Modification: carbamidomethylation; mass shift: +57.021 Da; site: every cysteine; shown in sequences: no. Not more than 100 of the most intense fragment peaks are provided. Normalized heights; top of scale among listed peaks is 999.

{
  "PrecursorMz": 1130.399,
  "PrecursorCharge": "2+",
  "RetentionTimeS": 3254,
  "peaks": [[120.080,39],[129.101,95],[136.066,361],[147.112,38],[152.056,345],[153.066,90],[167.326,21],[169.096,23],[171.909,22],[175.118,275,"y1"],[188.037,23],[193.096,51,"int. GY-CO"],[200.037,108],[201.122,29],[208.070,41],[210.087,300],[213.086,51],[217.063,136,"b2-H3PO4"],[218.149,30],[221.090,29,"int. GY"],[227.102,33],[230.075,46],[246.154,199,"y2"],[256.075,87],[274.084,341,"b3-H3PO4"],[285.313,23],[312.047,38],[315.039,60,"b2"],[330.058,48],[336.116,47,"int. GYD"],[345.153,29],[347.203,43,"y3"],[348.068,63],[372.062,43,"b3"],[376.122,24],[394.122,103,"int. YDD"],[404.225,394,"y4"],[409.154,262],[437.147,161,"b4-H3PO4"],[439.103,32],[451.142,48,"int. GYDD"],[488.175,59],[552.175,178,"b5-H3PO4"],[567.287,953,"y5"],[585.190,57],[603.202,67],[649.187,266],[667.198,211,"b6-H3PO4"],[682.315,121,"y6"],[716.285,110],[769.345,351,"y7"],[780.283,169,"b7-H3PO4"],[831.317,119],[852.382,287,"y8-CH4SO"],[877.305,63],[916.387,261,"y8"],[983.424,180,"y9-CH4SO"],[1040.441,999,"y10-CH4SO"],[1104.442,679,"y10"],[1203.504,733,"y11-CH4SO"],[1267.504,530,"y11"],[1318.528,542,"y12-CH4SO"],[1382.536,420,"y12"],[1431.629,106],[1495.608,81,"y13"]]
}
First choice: S(ph)M(ox)GYDDLDYGMM(ox)SDYGTAR
Conf.: 95%
Lower-ranked matches: none close
Mods: phosphorylation on S1, oxidation on M2 and oxidation on M12
Bonds covered: 14 of 18
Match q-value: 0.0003
Observed mass: 2258.783 Da
Residues the ladder does not order: S1-M2, Y4-D6, G10-M11

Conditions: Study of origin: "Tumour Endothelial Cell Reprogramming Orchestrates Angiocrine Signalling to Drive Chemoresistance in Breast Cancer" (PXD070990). The material is from Mus musculus. Sample details: strain: MMTV-PyMT tumour-derived cancer cells; material: cultured tumour epithelial cells; time: 2 days; extract: phosphopeptides (TiO2 enrichment). Protease for the digest: trypsin. The peptides were measured on Q Exactive.